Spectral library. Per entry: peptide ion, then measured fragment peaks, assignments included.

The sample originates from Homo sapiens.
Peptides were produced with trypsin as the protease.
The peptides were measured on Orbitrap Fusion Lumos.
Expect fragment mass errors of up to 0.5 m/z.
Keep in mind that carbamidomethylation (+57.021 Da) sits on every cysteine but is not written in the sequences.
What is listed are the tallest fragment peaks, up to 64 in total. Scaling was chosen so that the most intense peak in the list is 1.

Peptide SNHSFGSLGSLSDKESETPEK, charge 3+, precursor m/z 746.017
159.09 0.141;
227.17 0.176;
242.24 0.190;
244.15 0.413;
258.18 0.132 y2-H2O;
272.23 0.656;
273.20 0.297;
275.17 0.141;
276.23 0.184 y2;
301.84 0.130;
321.11 0.196 b3-H2O;
339.25 0.213 b3;
358.26 0.122;
359.16 0.163 b7++;
373.25 0.314 y3;
387.24 0.139;
398.20 0.138;
426.26 0.192 b4;
427.25 0.144;
460.32 0.129;
474.28 0.256 y4;
501.37 0.218;
502.28 0.128;
513.21 0.140;
538.52 0.151;
565.54 0.119;
573.41 0.120 b5;
579.32 0.141;
580.20 0.141;
605.28 0.134;
621.52 0.142;
630.02 0.239;
631.23 0.158;
639.59 0.307;
673.50 0.269;
679.34 0.643 y19+++;
728.37 0.404;
734.43 0.287;
737.37 0.222;
740.46 1.000 precursor-H2O+++;
741.19 0.225;
768.44 0.295;
795.49 0.243;
796.78 0.166;
818.37 0.271;
819.55 0.137;
832.70 0.150 y16++;
855.37 0.166;
867.50 0.258;
882.36 0.163 b17++;
887.72 0.174;
895.37 0.205;
899.46 0.266;
906.24 0.409 y17++;
923.64 0.165 b18-H2O++;
933.38 0.180;
947.66 0.188 y8;
949.72 0.573 y18++;
961.48 0.150;
968.74 0.137;
981.51 0.132;
986.34 0.167;
1049.62 0.128;
1149.64 0.133 y10
Confidence: near certain, 99%

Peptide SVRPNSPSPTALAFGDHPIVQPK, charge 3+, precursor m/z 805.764
226.16 0.163 y2-H2O;
244.19 0.778 y2;
245.24 0.088;
310.26 0.086;
343.23 0.103 b3;
355.20 0.149;
363.17 0.101;
372.26 0.103 y3;
409.97 0.243 y7++;
438.31 0.085;
495.74 0.104;
503.45 0.186;
512.30 0.086 b10++;
512.90 0.097;
530.05 0.165;
539.07 0.365 b11-H2O++;
547.94 0.331 b11++;
554.49 0.096 b5;
569.56 0.235 y10++;
604.67 0.390 b12++;
605.48 0.091;
639.81 0.145 b13++;
640.50 0.135;
641.52 0.141 b6;
661.74 0.120 y12++;
681.56 0.571 y6;
682.49 0.187 y6 M+1;
725.17 0.093;
728.57 0.114;
796.18 0.165 y15++;
800.21 0.370 precursor-H2O+++;
818.58 0.204 y7;
825.53 0.293 b8;
854.61 0.267;
868.28 0.433 b17++;
873.96 0.128;
888.04 0.094 y17++;
894.65 0.092;
915.93 0.099;
959.33 0.176;
965.75 0.089;
973.27 0.301 b19++;
974.34 0.132;
990.66 0.290 y9;
991.65 0.157 y9 M+1;
1022.80 0.403 b20++;
1023.65 0.169;
1031.29 0.131;
1072.99 0.098;
1077.75 0.092 b21-H2O++;
1086.93 1.000 b21++;
1087.70 0.278;
1094.67 0.234 b11;
1095.73 0.135 b11 M+1;
1137.77 0.394 y10;
1138.77 0.211 y10 M+1;
1207.80 0.104 b12;
1208.75 0.287 y11;
1209.78 0.230 y11 M+1;
1278.86 0.185 b13;
1279.81 0.088 b13 M+1;
1321.95 0.094 y12;
1598.02 0.172 b16;
1599.00 0.128 b16 M+1
Confidence: near certain, 99%

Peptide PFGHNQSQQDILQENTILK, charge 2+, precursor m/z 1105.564
167.19 0.371;
242.20 0.441 y2-H2O;
244.21 0.567;
245.26 0.275;
260.20 0.524 y2;
272.18 0.285;
309.15 0.336;
327.19 0.333;
355.25 0.540 y3-H2O;
373.28 0.288 y3;
411.28 0.711 a4;
438.17 0.393;
439.28 0.449 b4;
456.34 0.340;
471.17 0.280;
474.33 0.547 y4;
492.31 0.430;
522.50 0.326;
525.16 0.328;
553.34 0.640 b5;
556.27 0.369;
568.31 0.284;
570.40 0.662 b10++ or y5-H2O;
586.49 0.302;
588.44 0.303 y5;
618.73 0.323;
664.36 0.346 b6-NH3;
681.46 1.000 b6;
682.43 0.580 b6 M+1;
717.45 0.405 y6;
718.49 0.280;
747.76 0.299 b13++;
783.86 0.286;
791.16 0.297;
811.74 0.341;
831.38 0.317;
845.57 0.618 y7;
896.41 0.546 b8;
898.44 0.282;
902.38 0.322;
911.30 0.383;
958.63 0.589 y8;
959.59 0.277 y8 M+1;
978.67 0.359;
984.12 0.360;
997.82 0.294;
1024.49 0.308 b9;
1025.38 0.409;
1030.34 0.278;
1042.52 0.452;
1043.55 0.333;
1072.72 0.374;
1097.05 0.491;
1097.74 0.323;
1139.52 0.682 b10;
1140.52 0.336 b10 M+1;
1186.60 0.323 y10;
1209.62 0.277;
1252.60 0.902 b11;
1253.65 0.315 b11 M+1;
1365.69 0.505 b12;
1366.69 0.600;
1530.86 0.323;
1773.01 0.308
Confidence: near certain, 99%